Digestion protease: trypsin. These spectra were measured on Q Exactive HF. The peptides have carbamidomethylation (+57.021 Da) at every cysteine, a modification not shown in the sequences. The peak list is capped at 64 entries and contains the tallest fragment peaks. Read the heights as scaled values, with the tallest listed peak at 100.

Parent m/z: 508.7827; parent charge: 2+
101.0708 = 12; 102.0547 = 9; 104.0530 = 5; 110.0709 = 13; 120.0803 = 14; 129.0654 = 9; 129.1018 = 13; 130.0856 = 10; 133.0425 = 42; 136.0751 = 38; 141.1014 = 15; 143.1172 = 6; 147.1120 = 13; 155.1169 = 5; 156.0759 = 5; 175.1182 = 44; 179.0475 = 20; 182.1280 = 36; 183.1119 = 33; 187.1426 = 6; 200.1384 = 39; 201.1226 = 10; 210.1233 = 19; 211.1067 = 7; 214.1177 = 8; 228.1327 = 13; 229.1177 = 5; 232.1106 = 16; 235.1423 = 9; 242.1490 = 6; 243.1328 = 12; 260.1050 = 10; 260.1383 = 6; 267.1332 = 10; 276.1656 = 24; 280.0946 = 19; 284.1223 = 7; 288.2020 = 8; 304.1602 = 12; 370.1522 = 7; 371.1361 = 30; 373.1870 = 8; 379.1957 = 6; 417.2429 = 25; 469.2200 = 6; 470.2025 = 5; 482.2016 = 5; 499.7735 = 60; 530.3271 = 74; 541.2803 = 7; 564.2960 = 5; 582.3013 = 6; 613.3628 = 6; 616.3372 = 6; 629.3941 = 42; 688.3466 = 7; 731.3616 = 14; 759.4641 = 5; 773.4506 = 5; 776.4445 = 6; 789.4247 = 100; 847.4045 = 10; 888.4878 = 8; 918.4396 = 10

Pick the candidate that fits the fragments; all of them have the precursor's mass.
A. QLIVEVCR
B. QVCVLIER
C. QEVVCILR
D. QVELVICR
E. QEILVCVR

B, i.e. QVCVLIER.

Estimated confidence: 0.99
Labelled peaks: 101.0708: a1, 102.0547: immonium E, 133.0425: immonium C(cam), 175.1182: y1, 200.1384: a2, 210.1233: b2-H2O, 211.1067: b2-NH3, 228.1327: b2, 232.1106: internal VC-CO, 243.1328: internal IE, 260.1050: internal VC, 304.1602: y2, 370.1522: b3-H2O, 371.1361: b3-NH3, 373.1870: internal CVL, 417.2429: y3, 469.2200: b4-H2O, 470.2025: b4-NH3, 499.7735: parent-H2O^2, 530.3271: y4, 582.3013: b5-H2O, 629.3941: y5, 789.4247: y6, 888.4878: y7